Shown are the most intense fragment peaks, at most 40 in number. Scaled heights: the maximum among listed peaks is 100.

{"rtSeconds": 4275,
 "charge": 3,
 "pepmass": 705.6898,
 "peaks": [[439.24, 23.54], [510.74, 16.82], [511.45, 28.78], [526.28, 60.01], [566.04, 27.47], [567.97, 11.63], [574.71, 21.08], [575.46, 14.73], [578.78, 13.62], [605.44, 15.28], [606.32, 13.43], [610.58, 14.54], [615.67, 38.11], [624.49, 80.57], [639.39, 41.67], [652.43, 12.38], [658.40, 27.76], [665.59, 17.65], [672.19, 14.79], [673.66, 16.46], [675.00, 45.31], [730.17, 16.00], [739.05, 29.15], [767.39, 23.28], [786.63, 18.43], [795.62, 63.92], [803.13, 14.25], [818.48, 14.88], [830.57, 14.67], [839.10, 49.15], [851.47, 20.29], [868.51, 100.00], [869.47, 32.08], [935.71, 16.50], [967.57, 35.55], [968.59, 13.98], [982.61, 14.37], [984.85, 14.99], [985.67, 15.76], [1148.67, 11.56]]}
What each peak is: y3 at 439.24, b8^2+ at 510.74, b4 at 511.45, y4 at 526.28, b9-18^2+ at 566.04, b9^2+ at 574.71, b10^2+ at 624.49, y5 at 639.39, b5 at 658.40, b11^2+ at 675.00, b12^2+ at 739.05, y6 at 767.39, b13-18^2+ at 786.63, b13^2+ at 795.62, y13^2+ at 803.13, b6 at 818.48, b14^2+ at 839.10, y7-17 at 851.47, y7 at 868.51, y7 M+1 at 869.47, y8 at 967.57, y8 M+1 at 968.59, b9 at 1148.67
Possible identities:
  RLLQFC[+57.0215]DSQVTQISYEK (confidence 99%)
Formula: C92H147N25O30S; Precursor error: +0.4 ppm; Share of listed intensity explained: 74%; Cleavages seen: 10 of 16; Protein's organism: Mesomycoplasma hyopneumoniae; Precursor neutral mass: 2114.048 Da; Order not shown by the fragments: R1-Q4, D7-S8, Y15-K17

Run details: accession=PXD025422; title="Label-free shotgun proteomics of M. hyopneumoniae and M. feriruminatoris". Organisms in this study: Mesomycoplasma hyopneumoniae 232 and Mycoplasma feriruminatoris. Sample details: strain: 232; material: cells; medium: Hayflick medium without glucose with 0.5% sodium pyruvate; time: 48 h growth. Enzyme used for proteolysis: trypsin. The mass spectrometer used was LTQ Orbitrap Velos, with CID as the fragmentation method. Fragment m/z values are accurate only to about 0.5.